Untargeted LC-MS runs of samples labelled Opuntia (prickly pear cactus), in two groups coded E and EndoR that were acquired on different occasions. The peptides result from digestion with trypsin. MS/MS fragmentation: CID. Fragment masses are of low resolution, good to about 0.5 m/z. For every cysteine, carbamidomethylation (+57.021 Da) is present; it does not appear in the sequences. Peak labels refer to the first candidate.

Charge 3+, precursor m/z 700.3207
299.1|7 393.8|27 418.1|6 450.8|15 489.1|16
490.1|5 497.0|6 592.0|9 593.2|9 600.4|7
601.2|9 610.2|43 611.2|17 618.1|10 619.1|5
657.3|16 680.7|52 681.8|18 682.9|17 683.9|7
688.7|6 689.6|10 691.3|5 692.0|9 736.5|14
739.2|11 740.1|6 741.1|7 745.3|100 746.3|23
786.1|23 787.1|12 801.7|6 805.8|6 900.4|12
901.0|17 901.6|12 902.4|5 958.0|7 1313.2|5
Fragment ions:
| m/z | ion |
|---|---|
| 299.1 | b3 |
| 393.8 | y7^2 |
| 418.1 | y3 |
| 450.8 | y8^2 |
| 489.1 | y4 |
| 490.1 | y4 M+1 |
| 497.0 | b5 |
| 601.2 | y5-17 or y11^2 |
| 610.2 | b6 |
| 611.2 | b6 M+1 |
| 618.1 | y5 |
| 619.1 | y5 M+1 |
| 657.3 | b12^2 |
| 680.7 | y12^2 |
| 739.2 | b7 |
| 740.1 | b7 M+1 |
| 741.1 | b14^2 |
| 745.3 | y13^2 |
| 786.1 | y7 |
| 787.1 | y7 M+1 |
| 801.7 | y14^2 |
| 805.8 | b15^2 |
| 900.4 | y8 |
| 901.0 | y16^2 |
| 958.0 | y17^2 |
| 1313.2 | b12 |
Peptide candidates:
  AINPTLECN[+0.9840]GQNPAEAQDR - 85%
  AINPTLECNGQ[+0.9840]NPAEAQDR - 5%
Formula: C84H135N27O34S
Theoretical neutral mass: 2097.9385 Da
Mass error: +0.8 ppm
Intensity explained: 75%
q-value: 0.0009
Order not shown by the fragments: A1-I2, P4-T5, C8-Q11, P13-A14, Q17-R19